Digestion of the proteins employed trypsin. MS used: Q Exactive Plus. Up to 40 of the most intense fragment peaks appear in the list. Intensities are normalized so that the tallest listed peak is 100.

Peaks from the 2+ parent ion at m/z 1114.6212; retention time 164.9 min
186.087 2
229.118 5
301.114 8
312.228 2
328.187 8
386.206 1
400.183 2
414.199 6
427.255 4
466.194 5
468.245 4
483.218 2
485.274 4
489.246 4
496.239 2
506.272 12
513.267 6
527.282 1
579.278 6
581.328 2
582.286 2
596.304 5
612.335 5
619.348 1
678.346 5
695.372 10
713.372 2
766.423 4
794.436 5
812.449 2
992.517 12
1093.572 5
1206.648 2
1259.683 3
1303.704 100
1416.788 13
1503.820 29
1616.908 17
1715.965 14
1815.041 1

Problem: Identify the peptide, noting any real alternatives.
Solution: GQDLVVLSLPITPEFIPSFR (prob. 99%)

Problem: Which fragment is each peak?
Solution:
- y4, 506.272
- y5, 619.348
- y6, 766.423
- y8, 992.517
- y9, 1093.572
- y10, 1206.648
- y11, 1303.704
- y12, 1416.788
- y13, 1503.820
- y14, 1616.908
- y15, 1715.965
- y16, 1815.041
- b2, 186.087
- b3, 301.114
- b4, 414.199
- b5, 513.267
- b6, 612.335
- b8, 812.449
- y4-NH3, 489.246
- b5-NH3, 496.239
- b8-H2O, 794.436
- a4, 386.206
- a5, 485.274
- DL internal, 229.118
- LVV internal, 312.228
- DLV internal, 328.187
- DLVV internal, 427.255

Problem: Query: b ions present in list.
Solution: b2, b3, b4, b5, b6 and b8.

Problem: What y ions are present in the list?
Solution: y4, y5, y6, y8, y9, y10, y11, y12, y13, y14, y15 and y16.

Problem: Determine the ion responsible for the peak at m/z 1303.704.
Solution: m/z 1303.704 = y11; the last 11 residues (PITPEFIPSFR), charge 1+.

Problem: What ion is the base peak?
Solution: For m/z 1303.704, the assignment is y11: the last 11 residues (PITPEFIPSFR), charge 1+.